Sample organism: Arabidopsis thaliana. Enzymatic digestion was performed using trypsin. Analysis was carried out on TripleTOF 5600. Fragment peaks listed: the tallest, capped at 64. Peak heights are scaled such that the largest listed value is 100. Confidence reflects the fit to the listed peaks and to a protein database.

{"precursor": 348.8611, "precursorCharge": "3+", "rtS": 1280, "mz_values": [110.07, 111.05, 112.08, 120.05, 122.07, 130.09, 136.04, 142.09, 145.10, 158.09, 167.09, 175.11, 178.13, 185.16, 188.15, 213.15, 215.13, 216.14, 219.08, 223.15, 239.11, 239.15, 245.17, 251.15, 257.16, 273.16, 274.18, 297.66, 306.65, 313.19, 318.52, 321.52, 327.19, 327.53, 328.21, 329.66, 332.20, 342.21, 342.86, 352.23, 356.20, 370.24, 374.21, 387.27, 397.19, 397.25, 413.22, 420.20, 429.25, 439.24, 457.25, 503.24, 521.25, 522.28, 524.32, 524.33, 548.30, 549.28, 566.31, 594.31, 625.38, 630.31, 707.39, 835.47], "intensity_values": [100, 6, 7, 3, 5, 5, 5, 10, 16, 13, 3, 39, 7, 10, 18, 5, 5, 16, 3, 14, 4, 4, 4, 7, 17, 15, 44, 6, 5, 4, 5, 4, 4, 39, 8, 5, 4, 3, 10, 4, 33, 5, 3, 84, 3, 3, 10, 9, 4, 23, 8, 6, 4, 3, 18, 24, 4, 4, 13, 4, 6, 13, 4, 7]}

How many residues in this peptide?
8 residues.

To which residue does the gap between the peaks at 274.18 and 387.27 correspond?
Gap: 113.09 | Match: leucine or isoleucine (L/I) | Residue mass: 113.08

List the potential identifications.
(itraq4)-AGM(ox)THIVR, 99%

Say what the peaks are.
175.11 [y1+] | 274.18 [y2+] | 387.27 [y3+] | 524.33 [y4+] | 625.38 [y5+] | 313.19 [y5++] | 216.14 [b1+] | 273.16 [b2+] | 420.20 [b3+] | 521.25 [b4+] | 329.66 [b5++] | 257.16 [y2-NH3+] | 370.24 [y3-NH3+] | 356.20 [b3-CH4SO+] | 457.25 [b4-CH4SO+] | 503.24 [b4-H2O+] | 707.39 [b6-CH4SO+] | 188.15 [a1+] | 245.17 [a2+] | 327.53 [precursor-CH4SO+++] | 342.86 [precursor-H2O+++]

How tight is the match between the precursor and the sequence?
A theoretical m/z of 348.8629 puts the error at -5.1 ppm.